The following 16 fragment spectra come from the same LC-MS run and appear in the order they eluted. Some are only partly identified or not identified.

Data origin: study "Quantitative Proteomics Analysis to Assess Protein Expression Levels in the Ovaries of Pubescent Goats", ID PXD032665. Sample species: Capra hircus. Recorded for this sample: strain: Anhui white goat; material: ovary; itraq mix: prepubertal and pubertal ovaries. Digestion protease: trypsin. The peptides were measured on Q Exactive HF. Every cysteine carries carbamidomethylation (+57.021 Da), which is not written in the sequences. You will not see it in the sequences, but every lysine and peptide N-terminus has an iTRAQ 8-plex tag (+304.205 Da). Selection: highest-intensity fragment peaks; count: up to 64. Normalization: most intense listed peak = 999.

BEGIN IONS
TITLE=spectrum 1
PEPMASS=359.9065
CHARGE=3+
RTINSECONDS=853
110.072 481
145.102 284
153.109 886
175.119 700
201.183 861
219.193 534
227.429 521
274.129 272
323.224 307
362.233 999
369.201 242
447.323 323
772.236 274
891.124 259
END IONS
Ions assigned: no assignments
Assignment: unassigned

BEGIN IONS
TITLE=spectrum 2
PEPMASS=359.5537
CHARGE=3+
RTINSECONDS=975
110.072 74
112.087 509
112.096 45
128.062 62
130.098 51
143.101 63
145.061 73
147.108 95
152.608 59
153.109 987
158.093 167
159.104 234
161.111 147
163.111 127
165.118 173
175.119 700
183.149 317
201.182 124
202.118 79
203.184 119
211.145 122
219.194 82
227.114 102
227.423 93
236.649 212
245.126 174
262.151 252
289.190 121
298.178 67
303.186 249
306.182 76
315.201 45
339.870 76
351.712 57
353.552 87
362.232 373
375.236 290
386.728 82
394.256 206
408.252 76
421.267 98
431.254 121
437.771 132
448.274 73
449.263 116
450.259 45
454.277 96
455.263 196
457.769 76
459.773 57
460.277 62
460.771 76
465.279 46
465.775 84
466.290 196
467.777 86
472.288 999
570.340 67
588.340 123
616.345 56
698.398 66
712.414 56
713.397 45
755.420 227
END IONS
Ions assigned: immonium R-NH3 at 112.087 | y1-NH3 at 158.093 | y1 at 175.119 | y4++ at 236.649 | y2-NH3 at 245.126 | y2 at 262.151 | SPL internal at 298.178 | b3++ at 303.186 | b4++ at 351.712 | p-H2O+++ at 353.552 | y3 at 375.236 | b5++ at 408.252 | y4-H2O at 454.277 | y4-NH3 at 455.263 | y4 at 472.288 | b3-NH3 at 588.340 | y6 at 616.345
Assignment: RGSPLSR [80%]

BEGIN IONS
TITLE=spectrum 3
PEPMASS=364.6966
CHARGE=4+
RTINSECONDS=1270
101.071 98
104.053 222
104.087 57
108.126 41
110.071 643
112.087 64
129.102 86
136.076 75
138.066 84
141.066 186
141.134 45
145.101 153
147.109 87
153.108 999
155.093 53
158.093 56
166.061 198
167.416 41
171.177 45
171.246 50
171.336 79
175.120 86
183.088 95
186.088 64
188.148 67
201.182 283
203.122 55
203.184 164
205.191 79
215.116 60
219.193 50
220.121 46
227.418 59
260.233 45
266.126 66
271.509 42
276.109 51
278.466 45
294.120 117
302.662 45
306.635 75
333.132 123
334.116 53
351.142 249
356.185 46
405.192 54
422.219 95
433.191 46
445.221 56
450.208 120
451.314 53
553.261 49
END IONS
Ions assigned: no assignments
Assignment: none found

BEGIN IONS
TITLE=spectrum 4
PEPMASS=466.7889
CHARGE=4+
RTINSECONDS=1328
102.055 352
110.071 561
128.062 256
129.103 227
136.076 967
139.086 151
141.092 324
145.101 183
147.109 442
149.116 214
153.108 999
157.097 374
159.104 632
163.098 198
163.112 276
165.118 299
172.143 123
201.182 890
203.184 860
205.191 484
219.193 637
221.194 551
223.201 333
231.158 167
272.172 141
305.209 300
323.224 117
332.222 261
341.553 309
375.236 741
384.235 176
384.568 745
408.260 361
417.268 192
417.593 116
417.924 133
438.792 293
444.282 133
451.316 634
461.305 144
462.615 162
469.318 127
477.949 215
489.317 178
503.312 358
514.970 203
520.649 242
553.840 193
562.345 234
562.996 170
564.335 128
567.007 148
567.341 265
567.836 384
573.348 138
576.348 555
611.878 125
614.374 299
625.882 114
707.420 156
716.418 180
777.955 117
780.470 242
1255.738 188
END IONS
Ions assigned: immonium E at 102.055 | immonium Y at 136.076 | b1++ at 231.158 | tag ion at 305.209 | b3+++ at 341.553 | b4+++ at 384.568 | b5+++ at 417.593 | b5+++ isotope at 417.924 | b2-NH3++ at 438.792 | y1 at 451.316 | b1 at 461.305 | b3-NH3++ at 503.312 | b4-H2O++ at 567.341 | b4-NH3++ at 567.836 | b4++ at 576.348 | y2 at 614.374 | b5++ at 625.882 | b6++ at 707.420
Assignment: RKEEVYK [65%]

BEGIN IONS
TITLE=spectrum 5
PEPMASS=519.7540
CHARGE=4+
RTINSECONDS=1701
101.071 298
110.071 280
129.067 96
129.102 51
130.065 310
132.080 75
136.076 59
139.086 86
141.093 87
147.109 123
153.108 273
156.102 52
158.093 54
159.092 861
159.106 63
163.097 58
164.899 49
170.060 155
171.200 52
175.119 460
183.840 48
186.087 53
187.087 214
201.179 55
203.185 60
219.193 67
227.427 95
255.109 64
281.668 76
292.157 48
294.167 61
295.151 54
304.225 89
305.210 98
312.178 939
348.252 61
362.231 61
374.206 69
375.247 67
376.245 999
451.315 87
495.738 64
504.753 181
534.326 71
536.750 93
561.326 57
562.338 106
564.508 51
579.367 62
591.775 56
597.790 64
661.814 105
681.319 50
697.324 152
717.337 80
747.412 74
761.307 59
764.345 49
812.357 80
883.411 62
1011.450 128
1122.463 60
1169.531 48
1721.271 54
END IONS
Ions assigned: immonium Q at 101.071 | immonium H at 110.071 | GA internal at 129.067 | y1-NH3 at 158.093 | immonium W at 159.092 | y1 at 175.119 | QG internal at 186.087 | y4++ at 292.157 | y2-H2O at 294.167 | y2-NH3 at 295.151 | y2 at 312.178 | a1 at 348.252 | b1 at 376.245 | y9-CH4SO++ at 504.753 | y9++ at 536.750 | b2 at 562.338 | y5-NH3 at 681.319 | b4 at 747.412 | y10-H2O at 1169.531
Assignment: AWQGAADGGLM[Oxidation]DRDHR [90%]
Modifications: oxidation on M11
Elemental formula: C79[13C]7H134N29[15N]O28S
Error: -2.0 ppm
Cleavages seen: 7 of 15
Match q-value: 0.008
Protein: Scaffold attachment factor B (SAFB, A0A452DUI5)
Residues whose order the peaks leave open: Q3-G4, A5-D7, G8-D12, R13-D14

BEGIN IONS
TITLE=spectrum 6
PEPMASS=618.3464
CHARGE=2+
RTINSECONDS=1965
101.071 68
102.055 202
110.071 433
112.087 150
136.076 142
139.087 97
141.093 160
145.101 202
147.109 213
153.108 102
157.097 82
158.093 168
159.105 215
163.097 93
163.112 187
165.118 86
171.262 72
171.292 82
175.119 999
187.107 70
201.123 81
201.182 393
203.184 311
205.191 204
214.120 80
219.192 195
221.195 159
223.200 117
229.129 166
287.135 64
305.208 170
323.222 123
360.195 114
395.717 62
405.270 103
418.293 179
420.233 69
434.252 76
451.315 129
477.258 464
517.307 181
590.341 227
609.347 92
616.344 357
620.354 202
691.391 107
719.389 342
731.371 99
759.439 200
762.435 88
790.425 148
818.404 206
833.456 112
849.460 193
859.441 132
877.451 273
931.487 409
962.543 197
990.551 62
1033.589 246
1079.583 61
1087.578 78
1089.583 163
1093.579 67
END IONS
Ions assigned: no assignments
Assignment: none found

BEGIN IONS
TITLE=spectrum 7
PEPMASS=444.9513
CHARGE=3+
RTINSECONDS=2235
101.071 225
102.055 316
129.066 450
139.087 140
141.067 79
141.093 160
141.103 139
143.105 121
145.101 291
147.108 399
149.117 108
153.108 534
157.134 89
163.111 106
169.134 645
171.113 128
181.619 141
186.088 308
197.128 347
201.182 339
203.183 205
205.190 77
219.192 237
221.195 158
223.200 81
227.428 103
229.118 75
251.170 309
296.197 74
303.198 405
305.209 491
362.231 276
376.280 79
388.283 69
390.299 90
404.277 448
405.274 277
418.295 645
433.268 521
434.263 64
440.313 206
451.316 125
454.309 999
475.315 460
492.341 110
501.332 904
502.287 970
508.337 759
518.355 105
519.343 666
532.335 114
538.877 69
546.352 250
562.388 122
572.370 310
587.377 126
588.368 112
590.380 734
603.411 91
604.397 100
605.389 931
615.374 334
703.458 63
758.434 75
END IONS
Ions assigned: y3++ at 303.198 | tag ion at 305.209 | b1 at 362.231 | y1 at 451.316 | b2 at 475.315 | y2 at 508.337 | b3 at 572.370 | y3-H2O at 587.377 | y3-NH3 at 588.368 | y3 at 605.389
Assignment: GLPGVPGK [75%]

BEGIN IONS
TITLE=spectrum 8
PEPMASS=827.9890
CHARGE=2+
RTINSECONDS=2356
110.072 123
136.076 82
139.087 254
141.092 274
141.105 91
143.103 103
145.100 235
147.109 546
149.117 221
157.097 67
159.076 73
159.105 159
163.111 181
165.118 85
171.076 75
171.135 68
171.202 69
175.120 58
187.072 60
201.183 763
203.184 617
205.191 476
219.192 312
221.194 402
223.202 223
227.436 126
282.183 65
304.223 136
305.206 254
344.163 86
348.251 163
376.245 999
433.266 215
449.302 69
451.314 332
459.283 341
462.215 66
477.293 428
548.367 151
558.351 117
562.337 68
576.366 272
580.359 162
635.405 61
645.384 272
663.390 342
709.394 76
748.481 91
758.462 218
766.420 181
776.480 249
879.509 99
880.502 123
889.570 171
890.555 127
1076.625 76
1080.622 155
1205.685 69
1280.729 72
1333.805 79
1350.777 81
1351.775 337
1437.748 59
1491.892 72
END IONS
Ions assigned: a1 at 348.251 | b1 at 376.245 | a2 at 449.302 | y1 at 451.314 | b2-H2O at 459.283 | b2 at 477.293 | a3 at 548.367 | b3-H2O at 558.351 | y2-H2O at 562.337 | b3 at 576.366 | y2 at 580.359 | b4-H2O at 645.384 | b4 at 663.390 | y3 at 709.394 | a5 at 748.481 | b5-H2O at 758.462 | y4 at 766.420 | b5 at 776.480 | y5 at 879.509 | b6 at 889.570
Assignment: ATVSLLGEEK [99%]
Modifications: only the fixed ones
Elemental formula: C59[13C]14H127N17[15N]2O23
Error: -7.7 ppm
Cleavages seen: 9 of 9
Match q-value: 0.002
Protein: Receptor expression-enhancing protein (REEP5, A0A452FHI3)
Residues whose order the peaks leave open: none

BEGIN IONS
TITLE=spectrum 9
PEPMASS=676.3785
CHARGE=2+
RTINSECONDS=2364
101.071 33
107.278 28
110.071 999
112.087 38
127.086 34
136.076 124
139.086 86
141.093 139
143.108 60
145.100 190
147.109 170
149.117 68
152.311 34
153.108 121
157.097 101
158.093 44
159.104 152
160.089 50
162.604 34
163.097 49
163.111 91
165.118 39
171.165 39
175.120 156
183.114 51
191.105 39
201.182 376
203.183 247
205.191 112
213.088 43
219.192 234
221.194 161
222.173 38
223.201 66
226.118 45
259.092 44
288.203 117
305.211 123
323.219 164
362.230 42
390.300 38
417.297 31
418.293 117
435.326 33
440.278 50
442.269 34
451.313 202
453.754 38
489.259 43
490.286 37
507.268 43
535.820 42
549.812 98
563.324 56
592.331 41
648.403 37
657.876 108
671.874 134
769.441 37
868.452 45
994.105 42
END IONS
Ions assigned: no assignments
Assignment: unidentified

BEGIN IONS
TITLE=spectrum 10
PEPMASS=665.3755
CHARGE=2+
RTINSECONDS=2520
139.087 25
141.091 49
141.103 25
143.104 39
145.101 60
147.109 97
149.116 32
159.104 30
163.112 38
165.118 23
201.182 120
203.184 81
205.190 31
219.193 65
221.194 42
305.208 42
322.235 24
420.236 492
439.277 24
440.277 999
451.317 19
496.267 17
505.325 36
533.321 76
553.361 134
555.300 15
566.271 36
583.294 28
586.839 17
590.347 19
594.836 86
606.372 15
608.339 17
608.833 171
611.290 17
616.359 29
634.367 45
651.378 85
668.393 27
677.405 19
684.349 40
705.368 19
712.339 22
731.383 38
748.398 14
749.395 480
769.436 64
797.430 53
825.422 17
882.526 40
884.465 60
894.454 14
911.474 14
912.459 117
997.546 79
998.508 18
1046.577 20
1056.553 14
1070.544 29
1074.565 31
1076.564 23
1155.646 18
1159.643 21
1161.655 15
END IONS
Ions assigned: no assignments
Assignment: not identified

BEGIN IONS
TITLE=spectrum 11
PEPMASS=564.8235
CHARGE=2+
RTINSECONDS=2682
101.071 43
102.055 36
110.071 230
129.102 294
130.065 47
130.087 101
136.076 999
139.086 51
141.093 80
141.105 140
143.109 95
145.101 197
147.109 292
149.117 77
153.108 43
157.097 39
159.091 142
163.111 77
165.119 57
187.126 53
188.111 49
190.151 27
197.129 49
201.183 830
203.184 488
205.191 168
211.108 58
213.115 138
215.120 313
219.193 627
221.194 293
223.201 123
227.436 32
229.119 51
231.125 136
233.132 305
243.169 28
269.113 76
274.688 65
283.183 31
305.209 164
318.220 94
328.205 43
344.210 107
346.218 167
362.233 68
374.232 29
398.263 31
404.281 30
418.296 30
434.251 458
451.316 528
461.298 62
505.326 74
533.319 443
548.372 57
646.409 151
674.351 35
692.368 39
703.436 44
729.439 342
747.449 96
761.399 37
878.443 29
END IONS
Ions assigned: immonium E at 102.055 | immonium Y at 136.076 | y2 at 269.113 | tag ion at 305.209 | b1 at 434.251 | a2 at 505.326 | b2 at 533.319 | b3 at 646.409 | b4-H2O at 729.439 | b4 at 747.449
Assignment: EVITIYS [40%]

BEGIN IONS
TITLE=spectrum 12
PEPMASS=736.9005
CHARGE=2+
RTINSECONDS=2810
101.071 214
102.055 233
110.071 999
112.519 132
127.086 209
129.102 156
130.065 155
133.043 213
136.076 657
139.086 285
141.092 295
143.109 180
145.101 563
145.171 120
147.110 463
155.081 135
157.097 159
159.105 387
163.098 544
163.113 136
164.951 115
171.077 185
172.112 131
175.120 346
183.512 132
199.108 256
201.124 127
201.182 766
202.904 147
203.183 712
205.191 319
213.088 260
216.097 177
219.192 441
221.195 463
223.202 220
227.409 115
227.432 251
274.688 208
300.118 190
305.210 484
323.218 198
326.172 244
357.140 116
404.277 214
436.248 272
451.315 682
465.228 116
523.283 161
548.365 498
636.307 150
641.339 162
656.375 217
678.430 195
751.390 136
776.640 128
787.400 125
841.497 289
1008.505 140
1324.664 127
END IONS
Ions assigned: no assignments
Assignment: none found

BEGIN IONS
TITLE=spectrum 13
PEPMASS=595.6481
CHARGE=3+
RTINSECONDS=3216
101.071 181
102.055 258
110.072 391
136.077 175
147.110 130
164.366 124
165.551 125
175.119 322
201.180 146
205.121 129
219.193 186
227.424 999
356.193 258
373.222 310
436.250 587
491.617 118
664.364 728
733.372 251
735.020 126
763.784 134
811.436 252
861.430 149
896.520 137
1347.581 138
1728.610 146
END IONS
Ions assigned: immonium Q at 101.071 | immonium E at 102.055 | y1 at 175.119 | y3-NH3 at 356.193 | y3 at 373.222 | b1 at 436.250 | b3 at 664.364 | y6 at 733.372 | b4 at 811.436 | y7 at 861.430
Assignment: MVEFLQCTVPTR [98%]
Modifications: only the fixed ones
Elemental formula: C71[13C]7H129N20[15N]O22S2
Error: -2.4 ppm
Cleavages seen: 7 of 11
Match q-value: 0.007
Residues whose order the peaks leave open: V2-E3, C7-V9, P10-T11

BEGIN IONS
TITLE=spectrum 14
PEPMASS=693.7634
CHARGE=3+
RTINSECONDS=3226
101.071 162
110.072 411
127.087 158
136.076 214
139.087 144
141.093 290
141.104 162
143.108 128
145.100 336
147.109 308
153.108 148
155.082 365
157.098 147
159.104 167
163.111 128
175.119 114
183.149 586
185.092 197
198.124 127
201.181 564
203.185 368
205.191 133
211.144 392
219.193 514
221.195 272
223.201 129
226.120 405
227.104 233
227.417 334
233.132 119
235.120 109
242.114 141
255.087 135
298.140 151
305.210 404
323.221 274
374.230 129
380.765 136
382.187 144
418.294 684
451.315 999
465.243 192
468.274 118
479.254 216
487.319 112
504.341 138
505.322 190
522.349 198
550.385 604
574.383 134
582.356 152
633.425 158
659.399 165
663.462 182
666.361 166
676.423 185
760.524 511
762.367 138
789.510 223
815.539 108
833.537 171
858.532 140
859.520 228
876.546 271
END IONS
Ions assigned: no assignments
Assignment: not identified

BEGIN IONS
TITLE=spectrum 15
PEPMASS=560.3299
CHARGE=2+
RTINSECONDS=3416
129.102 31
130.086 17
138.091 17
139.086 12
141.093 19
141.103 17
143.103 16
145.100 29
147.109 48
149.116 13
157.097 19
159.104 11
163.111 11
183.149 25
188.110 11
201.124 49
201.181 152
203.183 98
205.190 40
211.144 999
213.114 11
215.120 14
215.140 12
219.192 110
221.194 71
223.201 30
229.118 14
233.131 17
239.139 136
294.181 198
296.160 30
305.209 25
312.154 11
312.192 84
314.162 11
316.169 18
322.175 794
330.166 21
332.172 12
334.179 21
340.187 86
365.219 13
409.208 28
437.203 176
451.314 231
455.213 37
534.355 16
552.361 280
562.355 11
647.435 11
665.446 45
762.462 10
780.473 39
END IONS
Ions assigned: no assignments
Assignment: unidentified

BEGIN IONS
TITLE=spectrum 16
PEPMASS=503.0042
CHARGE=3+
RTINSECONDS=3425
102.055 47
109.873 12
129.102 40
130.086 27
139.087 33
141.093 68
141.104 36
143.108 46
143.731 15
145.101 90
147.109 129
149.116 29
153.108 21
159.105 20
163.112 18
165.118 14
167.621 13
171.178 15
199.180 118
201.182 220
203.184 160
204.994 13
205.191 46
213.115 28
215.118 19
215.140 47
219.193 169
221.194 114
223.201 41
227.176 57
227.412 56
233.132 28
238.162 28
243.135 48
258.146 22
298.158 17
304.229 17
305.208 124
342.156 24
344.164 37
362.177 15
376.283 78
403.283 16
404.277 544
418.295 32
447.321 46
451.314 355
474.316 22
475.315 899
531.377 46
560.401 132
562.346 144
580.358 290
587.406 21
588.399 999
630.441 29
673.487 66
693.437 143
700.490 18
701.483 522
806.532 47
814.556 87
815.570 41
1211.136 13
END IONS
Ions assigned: immonium E at 102.055 | LL-CO internal at 199.180 | LL internal at 227.176 | tag ion at 305.208 | a1 at 376.283 | b1 at 404.277 | a2 at 447.321 | y1 at 451.314 | b2 at 475.315 | a3 at 560.401 | y2-H2O at 562.346 | y2 at 580.358 | b3 at 588.399 | a4 at 673.487 | y3 at 693.437 | b4 at 701.483 | y4 at 806.532 | b5 at 814.556
Assignment: VALLLLEK [95%]
Modifications: only the fixed ones
Elemental formula: C57[13C]14H127N15[15N]2O17
Error: -6.5 ppm
Cleavages seen: 7 of 7
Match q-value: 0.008
Residues whose order the peaks leave open: none